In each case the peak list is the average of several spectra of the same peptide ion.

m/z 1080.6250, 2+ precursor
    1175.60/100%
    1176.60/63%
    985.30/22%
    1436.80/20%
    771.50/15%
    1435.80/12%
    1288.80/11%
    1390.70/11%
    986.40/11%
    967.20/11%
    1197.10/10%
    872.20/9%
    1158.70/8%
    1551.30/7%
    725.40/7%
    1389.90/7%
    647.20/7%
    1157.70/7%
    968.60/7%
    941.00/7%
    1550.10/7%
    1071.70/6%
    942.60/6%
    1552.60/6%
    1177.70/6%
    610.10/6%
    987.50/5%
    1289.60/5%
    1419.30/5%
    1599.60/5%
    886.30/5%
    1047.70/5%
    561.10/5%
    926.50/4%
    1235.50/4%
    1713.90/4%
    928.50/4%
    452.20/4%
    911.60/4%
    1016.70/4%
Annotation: b7 725.40; y7 771.50; b8 872.20; y17^2+ 911.60; b9-NH3 968.60; b9 985.30; b9 13C 986.40; precursor-H2O^2+ 1071.70; y11-H2O 1157.70; y11-NH3 1158.70; y11 1175.60; y11 13C 1176.60; y12 1288.80; b13 1389.90; y13 1435.80
Call: Q(pyro)KVTGLDFIPGLHPILTLSK
Match probability: 90%
Calculated mass: 2159.2354 Da | Bond coverage: 5 of 19 | Residues the ladder does not order: Q1-V3, T4-D7, P10-H13, P14-K20

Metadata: organism=Homo sapiens. Ion dissociation was performed by CID. Fragment masses are of low resolution, good to about 0.5 m/z.